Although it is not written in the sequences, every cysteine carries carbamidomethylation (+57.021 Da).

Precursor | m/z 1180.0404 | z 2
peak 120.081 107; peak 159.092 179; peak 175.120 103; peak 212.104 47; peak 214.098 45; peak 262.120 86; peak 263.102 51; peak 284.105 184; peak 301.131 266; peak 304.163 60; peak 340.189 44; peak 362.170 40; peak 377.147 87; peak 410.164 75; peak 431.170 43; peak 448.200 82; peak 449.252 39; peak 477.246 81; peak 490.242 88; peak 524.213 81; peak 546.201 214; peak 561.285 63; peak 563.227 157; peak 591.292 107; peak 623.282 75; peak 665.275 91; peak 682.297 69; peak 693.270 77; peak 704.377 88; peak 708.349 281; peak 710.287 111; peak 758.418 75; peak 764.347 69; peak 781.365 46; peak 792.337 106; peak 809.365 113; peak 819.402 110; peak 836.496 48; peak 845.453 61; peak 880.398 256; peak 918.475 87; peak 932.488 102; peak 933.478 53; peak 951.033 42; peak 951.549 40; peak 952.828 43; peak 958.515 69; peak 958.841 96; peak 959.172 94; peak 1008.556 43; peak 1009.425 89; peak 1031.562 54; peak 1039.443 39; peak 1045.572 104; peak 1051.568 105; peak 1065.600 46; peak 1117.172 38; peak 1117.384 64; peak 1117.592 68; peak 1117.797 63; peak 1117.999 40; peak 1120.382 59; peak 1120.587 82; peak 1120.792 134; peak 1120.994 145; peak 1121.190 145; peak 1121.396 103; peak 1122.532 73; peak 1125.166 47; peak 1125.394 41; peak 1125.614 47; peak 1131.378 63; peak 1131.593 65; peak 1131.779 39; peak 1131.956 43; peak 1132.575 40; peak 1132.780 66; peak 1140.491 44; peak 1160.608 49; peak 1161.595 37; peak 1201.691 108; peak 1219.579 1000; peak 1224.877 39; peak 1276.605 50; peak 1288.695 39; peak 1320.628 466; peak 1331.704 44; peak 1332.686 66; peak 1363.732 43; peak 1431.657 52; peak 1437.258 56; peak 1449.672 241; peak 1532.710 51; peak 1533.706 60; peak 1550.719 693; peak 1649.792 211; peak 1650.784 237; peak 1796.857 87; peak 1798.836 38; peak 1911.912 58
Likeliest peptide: WNFDFVTETPLEGDFAWER
Assignment confidence: 0.99
Calculated mass: 2358.0593 Da | Precursor error: +2.9 ppm | Explained intensity: 58% | Cleavages seen: 15 of 18 | Organism: Homo sapiens | Neutral mass: 2358.066 Da
What each peak is:
120.081	F immonium
159.092	W immonium
175.120	y1
262.120	int(NF)
263.102	int(FD)
284.105	b2-17
301.131	b2
304.163	y2
340.189	int(PLE)
362.170	int(DFV)
377.147	int(NFD)
431.170	b3-17
448.200	b3
490.242	y3
524.213	int(NFDF)
546.201	b4-17
561.285	y4
563.227	b4
693.270	b5-17
708.349	y5
781.365	a6
792.337	b6-17
809.365	b6
880.398	y7
1122.532	y9
1219.579	y10
1320.628	y11
1431.657	y12-18
1449.672	y12
1532.710	y13-18
1533.706	y13-18 isotope
1550.719	y13
1649.792	y14
1650.784	y14 isotope
1796.857	y15

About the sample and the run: Origin (species): Homo sapiens. Proteolytic enzyme: trypsin. Fragmentation | HCD.